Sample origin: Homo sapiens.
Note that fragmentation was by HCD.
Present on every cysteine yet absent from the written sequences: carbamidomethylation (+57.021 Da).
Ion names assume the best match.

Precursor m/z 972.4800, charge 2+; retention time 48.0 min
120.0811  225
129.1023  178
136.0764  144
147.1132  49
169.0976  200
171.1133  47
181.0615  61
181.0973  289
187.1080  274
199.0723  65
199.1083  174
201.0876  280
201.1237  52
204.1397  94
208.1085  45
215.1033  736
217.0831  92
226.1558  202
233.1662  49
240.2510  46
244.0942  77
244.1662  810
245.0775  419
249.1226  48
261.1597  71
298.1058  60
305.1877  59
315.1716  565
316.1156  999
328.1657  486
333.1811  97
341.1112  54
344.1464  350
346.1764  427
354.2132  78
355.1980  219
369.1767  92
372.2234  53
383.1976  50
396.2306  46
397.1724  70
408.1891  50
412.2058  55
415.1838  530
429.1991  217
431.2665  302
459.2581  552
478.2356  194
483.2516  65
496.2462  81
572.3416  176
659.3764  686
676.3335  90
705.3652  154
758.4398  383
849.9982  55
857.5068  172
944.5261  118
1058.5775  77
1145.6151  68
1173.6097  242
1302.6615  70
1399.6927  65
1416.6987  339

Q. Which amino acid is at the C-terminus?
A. Residue: lysine (K).

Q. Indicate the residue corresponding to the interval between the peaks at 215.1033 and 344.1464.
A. gap=129.0431; residue=glutamate (E); residue mass=129.0426

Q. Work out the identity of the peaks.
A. 147.1132 y1 +K; 244.1662 y2 +P; 372.2234 y3 +Q; 459.2581 y4 +S; 572.3416 y5 +L; 659.3764 y6 +S; 758.4398 y7 +V; 857.5068 y8 +V; 1058.5775 y10 +NS; 1173.6097 y11 +D; 1302.6615 y12 +E; 1416.6987 y13 +N; 215.1033 b2 +VD; 344.1464 b3 +E; 415.1838 b4 +A; 129.1023 y1-H2O; 226.1558 y2-H2O; 354.2132 y3-H2O; 355.1980 y3-NH3; 1399.6927 y13-NH3; 397.1724 b4-H2O; 187.1080 a2; 201.0876 internal EA; 201.1237 internal SL; 217.0831 internal DE-CO; 244.0942 internal NE; 245.0775 internal DE; 298.1058 internal DEA-H2O; 316.1156 internal DEA; 429.1991 internal DEAI

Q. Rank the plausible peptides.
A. VDEAINEDNSVVSLSQPK
Est. probability: 0.99
Other possibilities: none

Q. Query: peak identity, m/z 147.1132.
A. m/z 147.1132 corresponds to y1, i.e. the last residue (K), charge 1+.

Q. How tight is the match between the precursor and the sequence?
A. Expected m/z 972.4815; deviation -1.5 ppm.